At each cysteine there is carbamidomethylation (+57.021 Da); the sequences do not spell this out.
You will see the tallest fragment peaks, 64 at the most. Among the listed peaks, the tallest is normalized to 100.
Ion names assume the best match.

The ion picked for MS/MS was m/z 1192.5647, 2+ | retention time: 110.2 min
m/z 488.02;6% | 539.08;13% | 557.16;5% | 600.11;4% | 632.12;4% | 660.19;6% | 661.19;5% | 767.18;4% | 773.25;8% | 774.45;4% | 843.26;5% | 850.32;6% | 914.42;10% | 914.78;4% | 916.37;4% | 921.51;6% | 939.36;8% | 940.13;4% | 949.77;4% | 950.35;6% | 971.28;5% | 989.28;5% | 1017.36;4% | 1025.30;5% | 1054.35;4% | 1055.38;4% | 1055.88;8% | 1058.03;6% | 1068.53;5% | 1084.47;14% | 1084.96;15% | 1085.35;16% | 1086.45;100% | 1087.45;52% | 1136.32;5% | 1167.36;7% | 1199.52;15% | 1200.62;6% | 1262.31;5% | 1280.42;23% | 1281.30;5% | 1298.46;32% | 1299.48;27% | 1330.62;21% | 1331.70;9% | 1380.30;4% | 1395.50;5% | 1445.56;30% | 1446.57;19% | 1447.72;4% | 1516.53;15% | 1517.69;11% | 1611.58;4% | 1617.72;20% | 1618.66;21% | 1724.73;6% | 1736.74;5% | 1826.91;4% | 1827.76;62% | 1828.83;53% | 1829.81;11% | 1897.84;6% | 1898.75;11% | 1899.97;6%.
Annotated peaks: 488.02 is y4, 660.19 is y6, 773.25 is y7, 989.28 is y9, 1086.45 is y10, 1199.52 is y11, 600.11 is y11(2+), 1330.62 is y12, 1445.56 is y13, 1516.53 is y14, 1617.72 is y15, 1827.76 is y17, 914.42 is y17(2+), 1898.75 is y18, 949.77 is y18(2+), 1055.88 is y20(2+), 1084.96 is y21(2+), 557.16 is b6, 767.18 is b8, 939.36 is b10, 1054.35 is b11, 1298.46 is b13, 1395.50 is b14, 1611.58 is b16, 1724.73 is b17, 971.28 is y9-18, 1068.53 is y10-18, 539.08 is b6-18, 850.32 is b9-18, 1167.36 is b12-18, 1280.42 is b13-18, 774.45 is y7 M+1, 1087.45 is y10 M+1, 1200.62 is y11 M+1, 1281.30 is b13-18 M+1, 1299.48 is b13 M+1, 1331.70 is y12 M+1, 1446.57 is y13 M+1, 1517.69 is y14 M+1, 1618.66 is y15 M+1, 1828.83 is y17 M+1
Candidate sequences:
  TDGPDAPITADMLPTDLGDMLPK (prob. 0.99)
Precursor mass error: -5.8 ppm | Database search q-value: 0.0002 | Precursor neutral mass: 2383.115 Da | Order taken from the database: T1-D2, P4-D5, P7-I8, T15-D16, G18-D19, M20-K23

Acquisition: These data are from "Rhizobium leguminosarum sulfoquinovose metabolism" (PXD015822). The sample was sourced from Rhizobium cf. leguminosarum. Conditions of this sample: material: whole cell lysate; treatment: sulfoquinovose. Digestion of the proteins employed trypsin. Measured on LTQ Orbitrap Elite (CID). Fragment masses are of low resolution, good to about 0.5 m/z.